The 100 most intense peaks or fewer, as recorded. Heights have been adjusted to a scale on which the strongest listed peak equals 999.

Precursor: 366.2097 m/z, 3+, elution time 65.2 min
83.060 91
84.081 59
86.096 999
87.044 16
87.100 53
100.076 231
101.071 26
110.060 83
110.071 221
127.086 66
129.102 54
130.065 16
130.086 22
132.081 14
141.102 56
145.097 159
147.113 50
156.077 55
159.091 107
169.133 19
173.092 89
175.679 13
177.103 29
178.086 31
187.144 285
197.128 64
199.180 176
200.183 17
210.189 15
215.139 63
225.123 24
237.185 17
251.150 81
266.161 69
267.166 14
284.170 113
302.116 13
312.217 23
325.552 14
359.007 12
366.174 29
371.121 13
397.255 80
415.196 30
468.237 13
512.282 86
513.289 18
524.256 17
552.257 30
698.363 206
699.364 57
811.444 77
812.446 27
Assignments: y1 147.113 | y2 284.170 | y3 397.255 | y4 512.282 | y5 698.363 | y6 811.444 | b2 173.092 | y1-H2O 129.102 | y1-NH3 130.086 | y2-H2O 266.161 | a2 145.097 | int TL-CO 187.144 | int TL-H2O 197.128 | int TL 215.139 | int LH 251.150 | int WD 302.116 | int DLH 366.174 | int LWD 415.196 | int WDLH 552.257 | imm. K-NH3 84.081 | imm. L/I 86.096 | imm. H 110.071 | imm. W 159.091 | imm. L/I isotope 87.100 | y2-H2O isotope 267.166 | y4 isotope 513.289 | y5 isotope 699.364 | y6 isotope 812.446
Call: ATLLWDLHK
Reliability: 0.99
Chemical formula: C52H81N13O13 | Precursor error: -0.4 ppm | Matched intensity: 74% | Taxon: Helicobacter pylori

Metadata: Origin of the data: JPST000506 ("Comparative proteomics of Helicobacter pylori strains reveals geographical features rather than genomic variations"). enzyme=trypsin.